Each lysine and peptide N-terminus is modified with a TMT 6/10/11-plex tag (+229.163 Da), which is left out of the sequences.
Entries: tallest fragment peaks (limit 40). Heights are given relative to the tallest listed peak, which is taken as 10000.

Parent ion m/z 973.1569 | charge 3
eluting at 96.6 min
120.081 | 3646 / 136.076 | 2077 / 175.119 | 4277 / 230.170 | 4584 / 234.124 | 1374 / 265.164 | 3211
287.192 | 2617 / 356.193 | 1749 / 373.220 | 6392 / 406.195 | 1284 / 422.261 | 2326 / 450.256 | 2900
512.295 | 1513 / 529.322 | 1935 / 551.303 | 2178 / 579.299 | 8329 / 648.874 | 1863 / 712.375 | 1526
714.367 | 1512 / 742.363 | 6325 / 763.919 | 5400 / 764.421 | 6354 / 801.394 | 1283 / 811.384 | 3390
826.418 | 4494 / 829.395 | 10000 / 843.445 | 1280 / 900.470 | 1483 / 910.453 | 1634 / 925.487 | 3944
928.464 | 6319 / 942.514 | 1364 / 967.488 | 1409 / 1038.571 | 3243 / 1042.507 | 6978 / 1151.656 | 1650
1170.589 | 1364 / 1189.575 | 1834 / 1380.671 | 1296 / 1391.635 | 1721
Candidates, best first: {"GYEYSVNFSDTEQLLVNAERPTR": "confident"}
Theoretical neutral mass: 2916.4457 Da; Precursor error: +1.1 ppm; Cleavages seen: 15 of 22; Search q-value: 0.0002; Protein's organism: Drosophila melanogaster; Precursor neutral mass: 2916.449 Da; Residues whose order the peaks leave open: S9-D10, T11-E12, Q13-L15, N17-E19, P21-T22
Interpreted peaks: 120.081 (Imm-F), 136.076 (Imm-Y), 175.119 (y1+), 230.170 (cleaved tag), 265.164 (y4++), 287.192 (b1+), 356.193 (y3-NH3+), 373.220 (y3+), 422.261 (a2+), 450.256 (b2+), 512.295 (y4-NH3+), 529.322 (y4+), 551.303 (a3+), 579.299 (b3+), 648.874 (y11++), 712.375 (y6-NH3+), 714.367 (a4+), 742.363 (b4+), 763.919 (y13++), 764.421 (y13++ M+1), 801.394 (a5+), 811.384 (b5-H2O+), 826.418 (y7-NH3+), 829.395 (b5+), 843.445 (y7+), 900.470 (a6+), 910.453 (b6-H2O+), 925.487 (y8-NH3+), 928.464 (b6+), 942.514 (y8+), 967.488 (parent-NH3+++), 1038.571 (y9-NH3+), 1042.507 (b7+), 1151.656 (y10-NH3+), 1189.575 (b8+), 1391.635 (b10+)

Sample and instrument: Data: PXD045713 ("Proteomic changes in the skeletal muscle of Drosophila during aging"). Sample origin: Drosophila melanogaster. Sample details: run type: fraction series; strain: w1118; material: thorax (skeletal muscle), male; mixed conditions: age 1 week and 8 weeks; fraction: 13. Protein cleavage by trypsin. Mass spectrometer Orbitrap Fusion, fragmentation HCD.